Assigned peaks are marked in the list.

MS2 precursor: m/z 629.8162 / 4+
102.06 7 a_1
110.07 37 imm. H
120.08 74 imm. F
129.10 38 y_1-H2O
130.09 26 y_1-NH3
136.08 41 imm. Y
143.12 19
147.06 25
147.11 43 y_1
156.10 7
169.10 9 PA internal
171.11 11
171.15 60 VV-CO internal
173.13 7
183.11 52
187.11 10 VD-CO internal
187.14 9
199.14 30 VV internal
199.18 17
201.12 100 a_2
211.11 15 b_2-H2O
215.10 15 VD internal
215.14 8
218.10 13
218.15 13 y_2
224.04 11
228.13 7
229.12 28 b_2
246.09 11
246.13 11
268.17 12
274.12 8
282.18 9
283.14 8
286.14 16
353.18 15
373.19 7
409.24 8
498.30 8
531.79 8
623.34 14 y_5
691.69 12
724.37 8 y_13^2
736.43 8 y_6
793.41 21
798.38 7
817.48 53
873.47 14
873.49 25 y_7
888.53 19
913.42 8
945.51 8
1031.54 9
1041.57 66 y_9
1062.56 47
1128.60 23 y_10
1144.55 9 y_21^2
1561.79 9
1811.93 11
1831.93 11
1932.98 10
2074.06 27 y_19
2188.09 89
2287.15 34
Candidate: EVVDGGFHIN[+0.9840]TAFSPAHLYELAK [moderate]

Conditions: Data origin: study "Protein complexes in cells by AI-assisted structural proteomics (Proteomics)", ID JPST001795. Biological source: Bacillus subtilis subsp. subtilis str. 168. In-cell crosslinking mass spectrometry (DSSO crosslinker) and co-fractionation mass spectrometry were combined to identify protein–protein interactions in Bacillus subtilis 168. The interactions were then modelled with AlphaFold-Multimer. A whole-cell label-free proteome of untreated cells was used to estimate protein abundance. Experimental condition: strain: 168. Proteins were cut into peptides with trypsin. Instrument used: Q Exactive.